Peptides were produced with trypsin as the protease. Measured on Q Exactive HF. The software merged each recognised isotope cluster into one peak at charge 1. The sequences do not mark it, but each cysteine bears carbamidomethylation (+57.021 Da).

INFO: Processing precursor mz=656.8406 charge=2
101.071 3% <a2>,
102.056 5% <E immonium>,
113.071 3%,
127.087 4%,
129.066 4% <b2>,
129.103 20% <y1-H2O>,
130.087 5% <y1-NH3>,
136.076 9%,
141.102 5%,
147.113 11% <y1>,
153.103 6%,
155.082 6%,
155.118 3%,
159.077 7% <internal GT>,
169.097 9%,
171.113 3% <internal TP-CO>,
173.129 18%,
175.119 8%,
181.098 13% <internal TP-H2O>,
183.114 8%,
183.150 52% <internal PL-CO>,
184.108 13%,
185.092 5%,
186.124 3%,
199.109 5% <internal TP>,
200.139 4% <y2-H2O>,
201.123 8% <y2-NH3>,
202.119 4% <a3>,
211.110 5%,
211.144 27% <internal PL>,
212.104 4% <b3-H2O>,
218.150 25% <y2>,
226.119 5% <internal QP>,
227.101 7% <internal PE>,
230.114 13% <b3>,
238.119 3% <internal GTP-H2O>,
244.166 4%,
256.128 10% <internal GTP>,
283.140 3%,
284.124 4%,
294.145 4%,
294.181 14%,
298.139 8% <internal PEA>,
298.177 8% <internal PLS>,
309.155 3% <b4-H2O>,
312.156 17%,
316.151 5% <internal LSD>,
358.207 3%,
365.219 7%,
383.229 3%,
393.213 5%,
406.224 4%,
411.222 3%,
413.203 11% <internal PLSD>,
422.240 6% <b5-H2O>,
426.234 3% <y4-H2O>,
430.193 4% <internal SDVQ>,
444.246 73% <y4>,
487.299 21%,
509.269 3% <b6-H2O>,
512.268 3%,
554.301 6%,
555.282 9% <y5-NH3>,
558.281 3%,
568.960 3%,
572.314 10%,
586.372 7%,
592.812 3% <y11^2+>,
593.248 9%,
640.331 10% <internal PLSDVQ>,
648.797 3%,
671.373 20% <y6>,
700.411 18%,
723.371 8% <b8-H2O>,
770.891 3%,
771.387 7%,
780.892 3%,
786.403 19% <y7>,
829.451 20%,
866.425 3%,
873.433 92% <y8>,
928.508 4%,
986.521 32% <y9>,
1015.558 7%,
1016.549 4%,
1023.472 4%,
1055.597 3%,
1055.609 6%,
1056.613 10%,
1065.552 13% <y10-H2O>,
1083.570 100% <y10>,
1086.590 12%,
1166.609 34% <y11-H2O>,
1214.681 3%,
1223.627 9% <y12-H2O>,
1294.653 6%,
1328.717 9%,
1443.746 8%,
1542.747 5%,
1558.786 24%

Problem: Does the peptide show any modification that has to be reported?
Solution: No.

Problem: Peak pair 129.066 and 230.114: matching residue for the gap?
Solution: gap=101.048; residue=threonine (T); residue mass=101.048

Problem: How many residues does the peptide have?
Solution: Number of residues: 13.

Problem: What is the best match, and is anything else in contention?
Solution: AGTPLSDVQPEAK [secure]

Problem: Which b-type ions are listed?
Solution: b2 and b3.

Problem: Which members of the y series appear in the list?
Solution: y1, y2, y4, y6, y7, y8, y9, y10 and y11.